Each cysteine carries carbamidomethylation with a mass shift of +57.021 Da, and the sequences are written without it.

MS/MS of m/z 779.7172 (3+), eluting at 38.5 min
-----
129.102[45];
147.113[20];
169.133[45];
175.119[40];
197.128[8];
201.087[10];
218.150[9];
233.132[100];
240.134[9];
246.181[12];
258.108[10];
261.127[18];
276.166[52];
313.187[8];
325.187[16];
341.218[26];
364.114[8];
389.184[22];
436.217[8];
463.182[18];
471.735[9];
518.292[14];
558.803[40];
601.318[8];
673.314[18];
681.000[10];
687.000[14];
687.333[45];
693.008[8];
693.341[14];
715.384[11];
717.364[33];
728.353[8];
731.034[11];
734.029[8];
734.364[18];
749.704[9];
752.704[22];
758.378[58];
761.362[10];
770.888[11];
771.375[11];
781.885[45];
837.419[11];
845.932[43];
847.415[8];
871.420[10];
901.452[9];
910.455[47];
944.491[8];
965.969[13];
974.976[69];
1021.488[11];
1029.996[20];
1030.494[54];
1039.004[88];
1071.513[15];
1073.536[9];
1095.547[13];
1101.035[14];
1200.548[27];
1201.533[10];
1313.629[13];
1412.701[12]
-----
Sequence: M[Oxidation]IQEEKESTELRAEEIETR (probable, 90%)
Molecular formula: C95H161N27O39S
Mass error: +5.6 ppm
Share of listed intensity explained: 61%
Backbone bonds with an ion: 12 of 18
From protein: Liprin-alpha-4 (PPFIA4, O75335)
Residues: 589-607
Measured neutral mass: 2336.130 Da
Residues the ladder does not order: S8-E10, L11-R12, A13-E15, I16-E17
Fragment annotation: 175.119 is y1; 197.128 is b2-CH4SO; 201.087 is internal-AE; 233.132 is a2; 258.108 is internal-QE; 261.127 is b2; 276.166 is y2; 325.187 is b3-CH4SO; 389.184 is b3; 518.292 is y4; 558.803 is y9^2; 693.008 is y17^3; 693.341 is y17^3 M+1; 717.364 is y12^2; 758.378 is precursor-CH4SO^3; 781.885 is y13^2; 837.419 is y14-NH3^2; 845.932 is y14^2; 847.415 is y7; 901.452 is y15-H2O^2; 910.455 is y15^2; 965.969 is y16-H2O^2; 974.976 is y16^2; 1029.996 is y17-H2O^2; 1030.494 is y17-NH3^2; 1039.004 is y17^2; 1095.547 is y18^2

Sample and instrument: This one is from Homo sapiens. Recorded for this sample: clinical group: histologically normal; time: adult; material: frontal cortex; extract: basic reversed-phase peptide fractionation; method: basic reversed-phase fractionation, LTQ Orbitrap Elite; fraction: 06. Ion dissociation was performed by HCD.